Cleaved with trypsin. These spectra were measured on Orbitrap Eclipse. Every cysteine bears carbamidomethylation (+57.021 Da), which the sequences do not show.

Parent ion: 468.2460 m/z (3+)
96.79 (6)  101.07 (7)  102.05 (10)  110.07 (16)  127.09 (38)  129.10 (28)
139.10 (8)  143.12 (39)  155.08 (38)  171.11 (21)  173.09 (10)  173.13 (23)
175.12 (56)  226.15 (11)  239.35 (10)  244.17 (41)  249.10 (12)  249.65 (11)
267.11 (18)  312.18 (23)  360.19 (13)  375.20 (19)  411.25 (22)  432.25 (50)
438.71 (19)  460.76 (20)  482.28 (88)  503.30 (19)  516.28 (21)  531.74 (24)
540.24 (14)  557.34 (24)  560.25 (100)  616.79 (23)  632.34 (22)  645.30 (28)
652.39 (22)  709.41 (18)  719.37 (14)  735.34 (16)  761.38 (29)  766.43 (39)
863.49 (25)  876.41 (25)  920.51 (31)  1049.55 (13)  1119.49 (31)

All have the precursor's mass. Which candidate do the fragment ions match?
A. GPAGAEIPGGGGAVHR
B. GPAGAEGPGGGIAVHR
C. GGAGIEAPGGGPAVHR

B; GPAGAEGPGGGIAVHR. Matched ions (b and y): 8 for A, 14 for B and 4 for C.

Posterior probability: 99%
Interpreted peaks:
m/z 102.05: imm(E)
m/z 110.07: imm(H)
m/z 127.09: a2
m/z 143.12: int. GI-CO
m/z 155.08: b2
m/z 171.11: int. GI
m/z 175.12: y1
m/z 312.18: y2
m/z 411.25: y3
m/z 432.25: y9^2+
m/z 460.76: y10^2+
m/z 482.28: y4
m/z 516.28: y11-H2O^2+
m/z 540.24: b7
m/z 652.39: y6
m/z 709.41: y7
m/z 766.43: y8
m/z 863.49: y9
m/z 920.51: y10
m/z 1049.55: y11